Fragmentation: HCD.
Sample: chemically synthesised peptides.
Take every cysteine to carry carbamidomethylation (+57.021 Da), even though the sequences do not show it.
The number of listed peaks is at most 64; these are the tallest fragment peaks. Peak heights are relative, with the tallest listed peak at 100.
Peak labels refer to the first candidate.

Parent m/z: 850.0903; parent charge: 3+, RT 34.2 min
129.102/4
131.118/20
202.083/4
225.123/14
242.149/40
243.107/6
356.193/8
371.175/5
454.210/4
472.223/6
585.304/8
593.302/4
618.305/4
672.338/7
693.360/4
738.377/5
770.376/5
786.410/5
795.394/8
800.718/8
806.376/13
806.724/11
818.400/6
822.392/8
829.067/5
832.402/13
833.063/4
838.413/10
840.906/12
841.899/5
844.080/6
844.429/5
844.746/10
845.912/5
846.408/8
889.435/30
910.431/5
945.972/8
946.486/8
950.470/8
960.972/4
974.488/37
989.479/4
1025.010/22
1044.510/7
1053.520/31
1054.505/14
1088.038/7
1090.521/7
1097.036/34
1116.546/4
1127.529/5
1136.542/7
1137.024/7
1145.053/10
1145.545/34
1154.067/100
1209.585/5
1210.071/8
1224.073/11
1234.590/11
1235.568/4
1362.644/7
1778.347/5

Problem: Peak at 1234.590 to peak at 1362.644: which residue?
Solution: With a residue mass of 128.059, glutamine (Q) matches the gap of 128.054.

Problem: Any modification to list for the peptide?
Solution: Negative.

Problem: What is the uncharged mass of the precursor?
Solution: A neutral mass of 2547.249 Da follows from (m/z − 1.00728) × 3.

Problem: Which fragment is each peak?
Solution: y_5 = 693.360, y_7 = 950.470, y_9 = 1234.590, y_10 = 1362.644, y_11++ = 738.377, y_12++ = 795.394, y_13++ = 845.912, y_14++ = 889.435, y_15++ = 945.972, y_16++ = 974.488, y_17++ = 1025.010, y_18++ = 1053.520, y_19++ = 1097.036, y_20++ = 1154.067, b_2 = 242.149, b_3 = 356.193, y_1-H2O = 129.102, y_18-H2O++ = 1044.510, y_19-H2O++ = 1088.038, y_20-H2O++ = 1145.053, y_20-NH3++ = 1145.545, y_21-NH3++ = 1209.585, b_2-NH3 = 225.123, precursor-H2O+++ = 844.080, internal-NS = 202.083, internal-QN = 243.107, y_13++ isotope = 846.408

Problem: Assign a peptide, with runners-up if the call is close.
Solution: LQNSGTGLSTNLQHFQEENFRK
Confidence: very high, 99%

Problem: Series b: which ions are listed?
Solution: b2 and b3.

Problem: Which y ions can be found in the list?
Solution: y5, y7, y9, y10, y11, y12, y13, y14, y15, y16, y17, y18, y19 and y20.

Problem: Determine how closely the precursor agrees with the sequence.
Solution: The theoretical m/z is 850.0895, which gives an error of +1.0 ppm.